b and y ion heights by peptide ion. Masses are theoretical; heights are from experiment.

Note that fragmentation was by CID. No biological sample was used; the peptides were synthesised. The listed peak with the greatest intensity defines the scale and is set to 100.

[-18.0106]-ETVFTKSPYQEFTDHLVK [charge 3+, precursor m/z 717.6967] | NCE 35
246.181 <3> [y2+]
248.666 <5> [y4++]
312.155 <6> [b3+]
344.687 <2> [b6++]
356.703 <5> [y6++]
359.265 <4> [y3+]
388.203 <1> [b7++]
430.237 <14> [y7++]
436.729 <1> [b8++]
459.224 <12> [b4+]
494.759 <5> [y8++]
496.324 <26> [y4+]
518.261 <9> [b9++]
558.788 <7> [y9++]
560.271 <34> [b5+]
582.290 <9> [b10++]
611.351 <19> [y5+]
640.320 <8> [y10++]
646.812 <20> [b11++]
688.366 <8> [b6+]
712.399 <6> [y6+]
732.362 <26> [y12++]
770.870 <6> [b13++]
775.398 <17> [b7+]
796.409 <61> [y13++]
828.383 <1> [b14++]
846.933 <100> [y14++]
859.467 <45> [y7+]
872.451 <7> [b8+]
896.912 <7> [b15++]
920.467 <62> [y15++]
953.455 <37> [b16++]
970.002 <4> [y16++]
988.510 <41> [y8+]
1002.989 <34> [b17++]
1020.525 <2> [y17++]
1035.515 <16> [b9+]
1116.568 <10> [y9+]
1163.573 <3> [b10+]
1279.632 <2> [y10+]
1292.616 <7> [b11+]
1376.684 <3> [y11+]
1439.684 <1> [b12+]
1463.717 <2> [y12+]
1655.759 <2> [b14+]

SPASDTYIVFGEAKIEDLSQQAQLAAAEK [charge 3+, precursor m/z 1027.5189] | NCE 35
343.161 <3> [b4+]
347.193 <17> [y3+]
365.708 <2> [y7++]
401.227 <3> [y8++]
418.230 <19> [y4+]
458.188 <8> [b5+]
465.256 <4> [y9++]
489.267 <18> [y5+]
529.285 <7> [y10++]
559.236 <11> [b6+]
572.801 <9> [y11++]
602.351 <23> [y6+]
629.344 <11> [y12++]
686.857 <17> [y13++]
722.299 <21> [b7+]
730.409 <24> [y7+]
733.862 <7> [b14++]
751.378 <9> [y14++]
790.404 <18> [b15++]
801.446 <59> [y8+]
807.920 <12> [y15++]
835.383 <23> [b8+]
854.925 <21> [b16++]
871.968 <15> [y16++]
907.486 <31> [y17++]
912.439 <56> [b17++]
929.505 <65> [y9+]
934.452 <43> [b9+]
968.981 <29> [b18++]
972.008 <24> [y18++]
1000.518 <88> [y19++]
1012.497 <26> [b19++]
1057.564 <36> [y10+]
1074.053 <95> [y20++]
1076.526 <24> [b20++]
1081.520 <27> [b10+]
1123.587 <94> [y21++]
1138.542 <16> [b11+]
1140.555 <30> [b21++]
1144.596 <60> [y11+]
1176.074 <38> [b22++]
1180.129 <100> [y22++]
1240.103 <28> [b23++]
1257.680 <29> [y12+]
1261.661 <63> [y23++]
1267.584 <23> [b12+]
1296.645 <46> [b24++]
1312.184 <58> [y24++]
1332.164 <31> [b25++]
1338.621 <19> [b13+]
1367.682 <51> [b26++]
1369.698 <40> [y25++]
1372.707 <29> [y13+]
1403.201 <21> [b27++]
1413.214 <45> [y26++]
1448.732 <52> [y27++]
1466.716 <15> [b14+]
1467.722 <34> [b28++]
1501.749 <19> [y14+]
1579.800 <20> [b15+]
1614.833 <8> [y15+]
1708.843 <4> [b16+]
1823.870 <6> [b17+]
1936.954 <4> [b18+]

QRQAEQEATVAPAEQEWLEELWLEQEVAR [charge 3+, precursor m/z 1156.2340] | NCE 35
345.224 <2> [y3+]
413.226 <1> [b3+]
474.267 <7> [y4+]
484.263 <2> [b4+]
515.769 <1> [y8++]
521.749 <2> [b9++]
571.283 <2> [b10++]
572.311 <1> [y9++]
602.326 <15> [y5+]
613.305 <4> [b5+]
636.833 <1> [y10++]
655.328 <1> [b12++]
701.354 <2> [y11++]
731.368 <35> [y6+]
741.364 <4> [b6+]
755.368 <2> [b14++]
757.896 <2> [y12++]
819.398 <4> [b15++]
844.452 <58> [y7+]
850.936 <2> [y13++]
870.406 <7> [b7+]
883.919 <3> [b16++]
915.457 <3> [y14++]
941.444 <11> [b8+]
976.958 <5> [b17++]
979.486 <7> [y15++]
1030.532 <85> [y8+]
1033.500 <14> [b18++]
1042.491 <12> [b9+]
1044.008 <5> [y16++]
1079.526 <5> [y17++]
1098.022 <6> [b19++]
1128.053 <100> [y18++]
1141.560 <41> [b10+]
1143.616 <33> [y9+]
1162.543 <1> [b20++]
1163.571 <4> [y19++]
1212.597 <50> [b11+]
1213.105 <45> [y20++]
1219.085 <9> [b21++]
1263.629 <9> [y21++]
1272.658 <24> [y10+]
1299.148 <6> [y22++]
1309.650 <1> [b12+]
1312.125 <16> [b22++]
1363.669 <4> [y23++]
1368.667 <15> [b23++]
1380.687 <3> [b13+]
1401.701 <29> [y11+]
1427.698 <5> [y24++]
1433.188 <11> [b24++]
1492.220 <4> [y25++]
1497.217 <6> [b25++]
1509.729 <4> [b14+]
1514.785 <19> [y12+]
1527.738 <1> [y26++]
1591.767 <2> [y27++]
1611.273 <6> [b27++]
1637.788 <5> [b15+]
1646.792 <12> [b28++]
1669.818 <2> [y28++]
1700.864 <7> [y13+]
1766.830 <2> [b16+]
1829.907 <3> [y14+]
1952.910 <1> [b17+]
1957.965 <1> [y15+]

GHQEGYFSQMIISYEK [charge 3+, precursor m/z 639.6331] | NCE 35
276.155 <8> [y2+]
323.146 <2> [b3+]
376.713 <5> [y6++]
410.175 <7> [b7++]
439.219 <54> [y3+]
442.233 <10> [y7++]
452.189 <4> [b4+]
453.691 <9> [b8++]
506.263 <9> [y8++]
509.210 <17> [b5+]
517.720 <32> [b9++]
526.251 <81> [y4+]
549.779 <18> [y9++]
583.240 <61> [b10++]
623.313 <23> [y10++]
672.274 <18> [b6+]
696.324 <100> [b12++]
733.355 <2> [y12++]
739.840 <69> [b13++]
752.419 <76> [y6+]
819.342 <17> [b7+]
821.372 <17> [b14++]
861.906 <2> [y14++]
883.459 <43> [y7+]
885.893 <24> [b15++]
906.374 <7> [b8+]
1011.518 <10> [y8+]
1034.433 <9> [b9+]
1098.550 <6> [y9+]
1165.473 <5> [b10+]

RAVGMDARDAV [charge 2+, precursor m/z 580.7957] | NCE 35
228.146 <1> [b2+]
429.224 <3> [b8++]
486.738 <32> [b9++]
515.276 <3> [b5+]
522.256 <7> [b10++]
531.289 <100> [y5+]
630.303 <76> [b6+]
701.340 <2> [b7+]
834.377 <2> [y8+]
933.446 <2> [y9+]
1004.483 <3> [y10+]

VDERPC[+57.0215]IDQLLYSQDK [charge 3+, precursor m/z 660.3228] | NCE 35
215.103 <2> [b2+]
262.140 <3> [y2+]
377.193 <3> [y6++]
379.169 <1> [b6++]
390.198 <6> [y3+]
433.735 <3> [y7++]
435.711 <5> [b7++]
477.230 <33> [y4+]
493.224 <11> [b8++]
497.764 <4> [y8++]
500.246 <6> [b4+]
555.277 <4> [y9++]
557.253 <20> [b9++]
597.299 <1> [b5+]
611.819 <4> [y10++]
613.795 <100> [b10++]
640.294 <97> [y5+]
670.337 <39> [b11++]
740.361 <5> [y12++]
751.869 <31> [b12++]
753.378 <82> [y6+]
757.330 <3> [b6+]
795.385 <11> [b13++]
818.412 <3> [y13++]
859.414 <6> [b14++]
866.462 <18> [y7+]
870.414 <7> [b7+]
882.933 <16> [y14++]
916.928 <6> [b15++]
940.446 <8> [y15++]
985.441 <5> [b8+]
994.520 <5> [y8+]
1109.547 <3> [y9+]
1113.499 <7> [b9+]
1226.583 <4> [b10+]

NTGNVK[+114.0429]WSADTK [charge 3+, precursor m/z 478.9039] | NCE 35
147.113 <5> [y1+]
216.098 <10> [b2+]
217.616 <2> [y4++]
248.160 <41> [y2+]
261.132 <5> [y5++]
273.119 <1> [b3+]
354.172 <12> [y6++]
363.187 <5> [y3+]
364.688 <11> [b6++]
387.162 <8> [b4+]
434.225 <16> [y4+]
457.728 <34> [b7++]
486.231 <9> [b5+]
501.244 <2> [b8++]
521.257 <30> [y5+]
524.775 <12> [y8++]
536.762 <3> [b9++]
581.796 <6> [y9++]
594.276 <28> [b10++]
610.307 <100> [y10++]
644.799 <10> [b11++]
660.831 <38> [y11++]
707.336 <51> [y6+]
728.369 <6> [b6+]

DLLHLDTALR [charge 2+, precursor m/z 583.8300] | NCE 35
175.119 <2> [y1+]
229.118 <10> [b2+]
288.203 <2> [y2+]
342.202 <3> [b3+]
359.240 <3> [y3+]
404.714 <3> [b7++]
413.233 <100> [y7++]
460.288 <25> [y4+]
469.775 <46> [y8++]
479.261 <31> [b4+]
526.317 <21> [y9++]
575.315 <80> [y5+]
592.345 <11> [b5+]
688.399 <82> [y6+]
707.372 <12> [b6+]
808.420 <2> [b7+]
825.458 <48> [y7+]
879.457 <4> [b8+]
938.542 <7> [y8+]
992.541 <4> [b9+]

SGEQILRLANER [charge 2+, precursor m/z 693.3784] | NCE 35
274.103 <7> [b3+]
304.162 <4> [y2+]
379.717 <2> [y6++]
402.162 <12> [b4+]
418.204 <8> [y3+]
436.259 <3> [y7++]
449.261 <1> [b8++]
489.242 <18> [y4+]
492.801 <3> [y8++]
515.246 <8> [b5+]
541.801 <2> [b10++]
556.830 <100> [y9++]
602.326 <32> [y5+]
606.323 <4> [b11++]
621.352 <5> [y10++]
628.330 <6> [b6+]
649.862 <5> [y11++]
758.427 <3> [y6+]
784.431 <16> [b7+]
871.511 <2> [y7+]
897.515 <9> [b8+]
968.552 <28> [b9+]
1082.595 <11> [b10+]
1211.638 <49> [b11+]